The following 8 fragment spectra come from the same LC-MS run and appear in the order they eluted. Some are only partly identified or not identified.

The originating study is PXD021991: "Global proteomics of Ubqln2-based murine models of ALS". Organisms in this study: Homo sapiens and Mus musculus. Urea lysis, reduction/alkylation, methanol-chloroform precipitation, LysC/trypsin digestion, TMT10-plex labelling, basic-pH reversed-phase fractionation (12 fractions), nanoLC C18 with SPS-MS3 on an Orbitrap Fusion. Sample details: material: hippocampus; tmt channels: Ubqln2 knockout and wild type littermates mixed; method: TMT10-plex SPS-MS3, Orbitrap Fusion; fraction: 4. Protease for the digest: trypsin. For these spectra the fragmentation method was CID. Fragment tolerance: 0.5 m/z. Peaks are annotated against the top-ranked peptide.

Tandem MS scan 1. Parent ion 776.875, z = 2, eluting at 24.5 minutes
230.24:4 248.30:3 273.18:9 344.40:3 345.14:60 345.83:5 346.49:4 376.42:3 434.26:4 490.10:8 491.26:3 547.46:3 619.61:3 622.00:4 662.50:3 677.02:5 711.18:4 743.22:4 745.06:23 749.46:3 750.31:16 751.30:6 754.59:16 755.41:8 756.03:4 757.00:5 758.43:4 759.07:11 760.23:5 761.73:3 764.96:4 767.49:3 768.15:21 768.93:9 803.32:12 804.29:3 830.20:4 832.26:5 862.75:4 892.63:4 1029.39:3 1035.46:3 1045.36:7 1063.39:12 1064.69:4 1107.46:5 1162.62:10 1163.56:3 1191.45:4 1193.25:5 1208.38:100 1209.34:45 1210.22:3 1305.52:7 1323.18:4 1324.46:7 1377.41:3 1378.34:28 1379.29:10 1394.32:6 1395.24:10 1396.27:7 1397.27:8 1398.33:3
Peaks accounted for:
y(7)	803.32
y(10) +YNQ	1208.38
b(1) +(+229.16)-N(+0.98)	345.14
b(4) +YNQ	750.31
b(7) +PSE	1063.39
b(8) +V	1162.62
y(2)-NH3	273.18
y(10)-NH3	1191.45
a(7)	1035.46
b(4) isotope	751.30
y(7) isotope	804.29
b(8) isotope	1163.56
y(10) isotope	1209.34
ID: (+229.16)-N(+0.98)YNQPSEVTDR, 95%
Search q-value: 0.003

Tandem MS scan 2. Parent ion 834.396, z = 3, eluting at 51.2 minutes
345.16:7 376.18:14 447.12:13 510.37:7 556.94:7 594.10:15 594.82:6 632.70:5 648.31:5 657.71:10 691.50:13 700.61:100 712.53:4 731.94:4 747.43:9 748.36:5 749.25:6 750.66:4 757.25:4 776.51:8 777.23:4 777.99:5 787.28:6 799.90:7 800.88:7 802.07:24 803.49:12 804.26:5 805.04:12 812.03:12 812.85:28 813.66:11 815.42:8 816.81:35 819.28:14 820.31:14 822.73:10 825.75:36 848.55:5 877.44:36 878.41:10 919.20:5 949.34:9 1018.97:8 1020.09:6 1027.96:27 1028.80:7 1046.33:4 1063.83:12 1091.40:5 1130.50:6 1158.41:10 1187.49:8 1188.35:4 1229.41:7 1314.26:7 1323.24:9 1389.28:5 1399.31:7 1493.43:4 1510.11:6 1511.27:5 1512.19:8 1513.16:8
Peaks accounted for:
y(1) +K(+229.16)	376.18
y(2) +A	447.12
y(5) +DNA	747.43
y(7) +N(+0.98)S	949.34
y(8)++ +Y	556.94
y(10)++ +SD	657.71
y(13)++ +PNV	812.85
b(10)	1187.49
b(10)++	594.10
b(18)++	1027.96
b(19)++ +A	1063.83
b(14)-H2O++	825.75
b(18)-H2O++	1018.97
y(14)++ or b(7)	877.44
b(10) isotope	1188.35
ID: (+229.16)-EGASSSEPNVSDYN(+0.98)SDNAAK(+229.16), 80%

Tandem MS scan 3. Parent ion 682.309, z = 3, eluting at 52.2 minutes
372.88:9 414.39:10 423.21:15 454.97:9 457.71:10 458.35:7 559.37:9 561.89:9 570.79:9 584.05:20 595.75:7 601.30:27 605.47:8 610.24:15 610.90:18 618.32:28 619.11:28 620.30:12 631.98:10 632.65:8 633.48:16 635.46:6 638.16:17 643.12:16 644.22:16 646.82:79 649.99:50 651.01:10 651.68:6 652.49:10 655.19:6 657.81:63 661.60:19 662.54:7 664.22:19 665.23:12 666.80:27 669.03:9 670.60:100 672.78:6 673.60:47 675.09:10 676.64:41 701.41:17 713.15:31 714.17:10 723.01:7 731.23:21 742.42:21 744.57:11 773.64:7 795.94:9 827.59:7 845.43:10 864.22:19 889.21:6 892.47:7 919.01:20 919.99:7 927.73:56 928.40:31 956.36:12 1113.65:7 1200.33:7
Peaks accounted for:
y(6)	584.05
y(7) +E	713.15
y(11)	1113.65
y(12) +S	1200.33
b(3) +(+229.16)-TVE	559.37
b(4) +N	673.60
b(5) +A	744.57
b(6) +T	845.43
b(10)++	610.24
b(11)++ +L	666.80
b(14)++ +EE(+21.98)N	864.22
b(15)++ +G	892.47
b(16)++ +A	928.40
b(17)++ +G	956.36
b(6)-H2O	827.59
b(11)-H2O++	657.81
b(16)-H2O++	919.01
p-H2O+++	676.64
y(7) isotope	714.17
ID: (+229.16)-TVENATSGETLEENGAGD with a sodium ion in place of a proton (+21.982 Da); the site is not settled, 40%

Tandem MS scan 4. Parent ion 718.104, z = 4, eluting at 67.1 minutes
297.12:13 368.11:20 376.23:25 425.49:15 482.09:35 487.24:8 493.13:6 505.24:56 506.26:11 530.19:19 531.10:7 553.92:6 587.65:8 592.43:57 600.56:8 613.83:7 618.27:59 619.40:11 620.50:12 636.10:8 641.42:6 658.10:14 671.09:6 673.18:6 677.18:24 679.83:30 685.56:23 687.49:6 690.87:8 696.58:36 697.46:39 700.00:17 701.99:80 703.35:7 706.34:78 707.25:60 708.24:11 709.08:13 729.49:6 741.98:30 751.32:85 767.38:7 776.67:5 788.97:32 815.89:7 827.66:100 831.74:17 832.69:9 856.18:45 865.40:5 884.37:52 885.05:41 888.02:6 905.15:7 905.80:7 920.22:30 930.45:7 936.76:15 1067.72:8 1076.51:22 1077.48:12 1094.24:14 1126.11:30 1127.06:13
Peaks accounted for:
y(1) +K(+229.16)	376.23
y(2) +E	505.24
y(3) +L	618.27
b(8)++	530.19
b(9)++ +D	587.65
b(14)++	888.02
b(14)+++	592.43
b(16)+++ +M(+15.99)D	679.83
b(18)++ +DV	1126.11
b(18)+++	751.32
b(19)+++ +L	788.97
b(20)+++ +E	831.74
y(6)-NH3	930.45
b(17)++ or y(7)-H2O	1076.51
y(2) isotope	506.26
y(3) isotope	619.40
ID: (+229.16)-RESVVSGDDRAEEDM(+15.99)DDVLEK(+229.16) picked at isotope +1, 90%
Species: Mus musculus

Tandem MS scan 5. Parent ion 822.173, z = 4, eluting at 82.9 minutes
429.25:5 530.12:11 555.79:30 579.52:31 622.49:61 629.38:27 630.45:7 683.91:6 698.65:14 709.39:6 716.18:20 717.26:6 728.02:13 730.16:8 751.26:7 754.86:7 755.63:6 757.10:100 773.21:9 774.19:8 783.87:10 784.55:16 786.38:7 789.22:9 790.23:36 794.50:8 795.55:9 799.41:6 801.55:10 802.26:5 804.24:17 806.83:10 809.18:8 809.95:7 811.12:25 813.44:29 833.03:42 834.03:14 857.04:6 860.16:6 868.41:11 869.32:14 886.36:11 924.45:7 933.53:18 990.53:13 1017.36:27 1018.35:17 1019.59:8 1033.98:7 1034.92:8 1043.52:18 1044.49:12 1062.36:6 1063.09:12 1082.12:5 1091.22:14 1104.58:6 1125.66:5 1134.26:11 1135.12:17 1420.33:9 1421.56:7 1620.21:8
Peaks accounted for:
y(7)	773.21
y(12)++	784.55
y(13)++ +P	833.03
y(13)+++	555.79
y(14)++ +A	868.41
y(14)+++	579.52
y(15)+++ +E	622.49
y(16)++ +D	990.53
y(17)++ +S	1033.98
y(18)++ +G	1062.36
y(19)++ +G	1091.22
y(20)+++ +S	757.10
y(22)+++ +WD	857.04
y(23)+++ +S	886.36
b(2) +(+229.16)-QA	429.25
b(3) +T	530.12
b(4) +V	629.38
b(5) +S	716.18
b(7) +WD	1017.36
b(8) +S	1104.58
b(14)++	811.12
b(18)++	1135.12
y(19)-H2O++	1082.12
b(4) isotope	630.45
b(5) isotope	717.26
b(7) isotope	1018.35
ID: (+229.16)-QATVSWDSGGSDEAPPK(+229.16)PSRPGYPSPR picked at isotope +1, 90%

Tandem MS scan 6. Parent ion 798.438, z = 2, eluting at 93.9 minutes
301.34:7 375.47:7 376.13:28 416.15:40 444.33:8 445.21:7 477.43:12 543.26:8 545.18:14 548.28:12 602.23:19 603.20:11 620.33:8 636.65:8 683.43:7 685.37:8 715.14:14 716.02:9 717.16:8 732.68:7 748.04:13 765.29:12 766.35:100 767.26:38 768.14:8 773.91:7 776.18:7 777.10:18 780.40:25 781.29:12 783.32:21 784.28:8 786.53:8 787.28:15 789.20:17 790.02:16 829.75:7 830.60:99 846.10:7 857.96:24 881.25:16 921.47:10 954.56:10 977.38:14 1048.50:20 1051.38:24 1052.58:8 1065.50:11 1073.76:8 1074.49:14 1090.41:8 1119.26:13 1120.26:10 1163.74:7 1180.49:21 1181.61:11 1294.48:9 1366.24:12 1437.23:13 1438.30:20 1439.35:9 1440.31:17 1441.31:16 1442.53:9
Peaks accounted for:
y(1) +K(+229.16)	376.13
y(3) +AT	548.28
y(5) +FA	766.35
y(6) +D	881.25
y(8) +GL	1051.38
y(9) +Q(+0.98)	1180.49
b(2) +(+229.16)-AD	416.15
b(3) +Q(+0.98)	545.18
b(4) +G	602.23
b(5) +L	715.14
b(7) +DF	977.38
b(8) +A	1048.50
p-H2O++	789.20
y(5) isotope	767.26
y(9) isotope	1181.61
ID: (+229.16)-ADQ(+0.98)GLDFAATK(+229.16), 99%
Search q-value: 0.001
Species: Mus musculus

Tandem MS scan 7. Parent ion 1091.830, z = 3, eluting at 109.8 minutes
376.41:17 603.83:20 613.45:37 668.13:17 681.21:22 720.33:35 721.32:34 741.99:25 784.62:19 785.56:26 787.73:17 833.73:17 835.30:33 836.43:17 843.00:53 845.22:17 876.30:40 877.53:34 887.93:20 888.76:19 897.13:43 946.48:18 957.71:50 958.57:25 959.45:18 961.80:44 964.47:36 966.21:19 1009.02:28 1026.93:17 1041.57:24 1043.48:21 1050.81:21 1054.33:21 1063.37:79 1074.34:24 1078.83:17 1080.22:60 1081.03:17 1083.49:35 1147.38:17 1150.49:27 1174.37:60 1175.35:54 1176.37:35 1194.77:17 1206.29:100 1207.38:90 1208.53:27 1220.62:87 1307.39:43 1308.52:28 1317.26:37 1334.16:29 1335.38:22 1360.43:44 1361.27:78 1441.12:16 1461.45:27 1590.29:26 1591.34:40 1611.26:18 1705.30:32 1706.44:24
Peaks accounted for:
y(1) +K(+229.16)	376.41
y(5)	720.33
y(6) +D	835.30
y(7) +E	964.47
y(10) +GGQ	1206.29
y(10)++	603.83
y(13)++ +SFQ	784.62
y(16)++ +TEN(+0.98)	957.71
y(17)++ +W	1050.81
b(4)	613.45
b(9)	1174.37
b(10) +W	1360.43
b(11) +T	1461.45
b(14)++ +EN(+0.98)S	897.13
b(17)++ +FQG	1063.37
y(7)-H2O	946.48
y(8)-H2O	1074.34
y(17)-H2O++	1041.57
b(14)-H2O++	887.93
y(6) isotope	836.43
b(9) isotope	1175.35
y(10) isotope	1207.38
ID: (+229.16)-AVNVSEESEWTEN(+0.98)SFQGGQEDGGDDK(+229.16), 40% / (+229.16)-AVNVSEESEWTENSFQGGQ(+0.98)EDGGDDK(+229.16), 30% / (+229.16)-AVNVSEESEWTENSFQ(+0.98)GGQEDGGDDK(+229.16), 10%
Species: Mus musculus

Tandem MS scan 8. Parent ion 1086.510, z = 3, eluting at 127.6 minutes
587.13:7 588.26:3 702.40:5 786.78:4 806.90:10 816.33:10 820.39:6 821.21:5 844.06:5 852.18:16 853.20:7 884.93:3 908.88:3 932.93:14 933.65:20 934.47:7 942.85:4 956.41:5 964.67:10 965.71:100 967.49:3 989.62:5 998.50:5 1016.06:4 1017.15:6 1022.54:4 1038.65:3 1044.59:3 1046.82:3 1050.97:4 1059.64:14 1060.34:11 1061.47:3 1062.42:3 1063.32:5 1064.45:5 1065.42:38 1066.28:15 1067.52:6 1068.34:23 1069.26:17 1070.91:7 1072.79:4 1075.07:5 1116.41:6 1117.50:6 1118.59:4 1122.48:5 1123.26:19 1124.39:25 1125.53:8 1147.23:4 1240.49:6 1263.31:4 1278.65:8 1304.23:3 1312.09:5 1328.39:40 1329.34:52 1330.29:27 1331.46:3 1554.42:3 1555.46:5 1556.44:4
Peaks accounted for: no assignments
ID: unknown